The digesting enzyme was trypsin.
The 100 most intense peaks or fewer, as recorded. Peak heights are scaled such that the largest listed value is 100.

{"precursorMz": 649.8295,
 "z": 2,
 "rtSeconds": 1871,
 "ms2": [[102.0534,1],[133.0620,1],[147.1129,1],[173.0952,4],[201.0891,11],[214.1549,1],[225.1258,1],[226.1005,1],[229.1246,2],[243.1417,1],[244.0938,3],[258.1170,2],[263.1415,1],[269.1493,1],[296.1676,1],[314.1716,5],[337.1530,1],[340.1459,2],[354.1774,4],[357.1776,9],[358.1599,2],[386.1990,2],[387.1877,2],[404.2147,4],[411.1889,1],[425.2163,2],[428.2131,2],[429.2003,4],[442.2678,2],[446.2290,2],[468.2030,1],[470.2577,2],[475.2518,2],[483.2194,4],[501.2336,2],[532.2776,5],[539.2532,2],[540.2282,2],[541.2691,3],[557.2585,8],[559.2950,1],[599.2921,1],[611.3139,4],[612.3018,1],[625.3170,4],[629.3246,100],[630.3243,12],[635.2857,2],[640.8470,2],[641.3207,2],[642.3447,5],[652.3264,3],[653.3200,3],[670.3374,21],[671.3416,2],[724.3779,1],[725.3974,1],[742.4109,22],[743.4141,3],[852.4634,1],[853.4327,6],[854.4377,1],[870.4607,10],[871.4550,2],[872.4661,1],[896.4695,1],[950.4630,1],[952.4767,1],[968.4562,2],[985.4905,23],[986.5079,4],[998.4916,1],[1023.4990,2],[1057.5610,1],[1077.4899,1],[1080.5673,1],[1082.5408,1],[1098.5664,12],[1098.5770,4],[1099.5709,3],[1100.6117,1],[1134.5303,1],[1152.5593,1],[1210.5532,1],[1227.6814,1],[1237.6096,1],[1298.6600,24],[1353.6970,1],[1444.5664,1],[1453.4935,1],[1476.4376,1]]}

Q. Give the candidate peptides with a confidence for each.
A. AELDQLPGAQEK
Assignment confidence: 0.99
Also possible: none close

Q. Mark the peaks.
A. 629.3246 (y6); 1298.6600 (precursor); 985.4905 (y9); 742.4109 (y7); 670.3374 (b6); 630.3243 (y6 13C); 201.0891 (b2); 870.4607 (y8); 357.1776 (internal LDQ); 557.2585 (b5); 853.4327 (y8-NH3); 314.1716 (b3); 642.3447 (a6); 532.2776 (y5); 483.2194 (internal PGAQE); 354.1774 (internal PGAQ); 173.0952 (a2); 986.5079 (y9 13C); 611.3139 (y6-H2O); 404.2147 (y3); 429.2003 (b4); 1098.5770 (y10); 652.3264 (b6-H2O); 743.4141 (y7 13C); 541.2691 (y10-NH3++); 653.3200 (b6-NH3); 244.0938 (internal DQ); 1099.5709 (y10 13C); 641.3207 (precursor-NH3++); 540.2282 (b5-NH3); 386.1990 (y3-H2O); 470.2577 (internal LDQL); 358.1599 (internal ELD); 671.3416 (b6 13C); 968.4562 (y9-NH3); 539.2532 (b5-H2O); 387.1877 (y3-NH3); 871.4550 (y8 13C); 340.1459 (internal ELD-H2O); 1023.4990 (b10); 475.2518 (y4); 612.3018 (y6-NH3); 411.1889 (b4-H2O); 147.1129 (y1); 854.4377 (y8-NH3 13C); 852.4634 (y8-H2O); 296.1676 (b3-H2O); 1080.5673 (y10-H2O); 725.3974 (y7-NH3); 1134.5303 (b11-H2O); 102.0534 (imm E); 1152.5593 (b11); 872.4661 (y8 13C2)

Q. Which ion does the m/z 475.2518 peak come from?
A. m/z 475.2518 is due to y4, that is, the last 4 residues (AQEK), charge 1+.